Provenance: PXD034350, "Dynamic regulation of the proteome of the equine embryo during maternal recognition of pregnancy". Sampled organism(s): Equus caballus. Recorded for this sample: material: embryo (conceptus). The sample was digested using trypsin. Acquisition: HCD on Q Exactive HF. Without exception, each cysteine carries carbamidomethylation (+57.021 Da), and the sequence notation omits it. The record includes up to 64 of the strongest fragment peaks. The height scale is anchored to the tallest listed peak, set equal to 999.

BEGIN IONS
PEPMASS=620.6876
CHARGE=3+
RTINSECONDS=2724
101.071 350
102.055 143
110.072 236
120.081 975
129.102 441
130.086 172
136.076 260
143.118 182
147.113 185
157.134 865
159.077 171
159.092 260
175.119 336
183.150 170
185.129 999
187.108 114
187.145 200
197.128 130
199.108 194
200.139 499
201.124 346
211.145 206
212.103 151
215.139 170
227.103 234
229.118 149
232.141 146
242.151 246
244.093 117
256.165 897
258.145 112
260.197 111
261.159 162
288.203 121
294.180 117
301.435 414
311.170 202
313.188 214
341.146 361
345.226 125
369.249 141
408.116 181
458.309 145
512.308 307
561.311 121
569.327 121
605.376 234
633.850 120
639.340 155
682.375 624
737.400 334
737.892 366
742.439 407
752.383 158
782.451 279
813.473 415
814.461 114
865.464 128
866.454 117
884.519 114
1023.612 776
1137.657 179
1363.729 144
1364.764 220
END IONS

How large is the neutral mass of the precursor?
Subtract 1.00728 from the m/z and multiply the result by 3: 1859.041 Da.

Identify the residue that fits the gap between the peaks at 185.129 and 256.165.
The two peaks differ by 71.036; this matches alanine (A), residue mass 71.037.

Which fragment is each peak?
| m/z | ion |
|---|---|
| 175.119 | y1 +R |
| 232.141 | y2 +G |
| 345.226 | y3 +L |
| 458.309 | y4 +L |
| 605.376 | y5 +F |
| 742.439 | y6 +H |
| 813.473 | y7 +A |
| 1023.612 | y9 +PL |
| 512.308 | y9++ |
| 1137.657 | y10 +N |
| 569.327 | y10++ |
| 633.850 | y11++ +E |
| 1363.729 | y12 +P |
| 682.375 | y12++ |
| 185.129 | b2 +AI |
| 256.165 | b3 +A |
| 369.249 | b4 +L |
| 737.400 | y13-H2O++ |
| 737.892 | y13-NH3++ |
| 157.134 | a2 |
| 183.150 | internal PL-CO |
| 199.108 | internal PE-CO |
| 211.145 | internal PL |
| 212.103 | internal NP |
| 227.103 | internal PE |
| 242.151 | internal LQ |
| 244.093 | internal EN |
| 261.159 | internal FL |
| 313.188 | internal ALQ |
| 341.146 | internal PEN |
| 101.071 | imm Q |
| 102.055 | imm E |
| 110.072 | imm H |
| 120.081 | imm F |

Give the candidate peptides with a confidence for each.
AIALQPENPLAHFLLGR
Confidence in the match: almost certain
Runners-up: none found

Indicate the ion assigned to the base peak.
m/z 185.129 is due to b2, that is, the first 2 residues (AI), charge 1+.

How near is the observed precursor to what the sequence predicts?
m/z (calc) = 620.6879; error = -0.4 ppm.

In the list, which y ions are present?
y1, y2, y3, y4, y5, y6, y7, y9, y10, y11 and y12.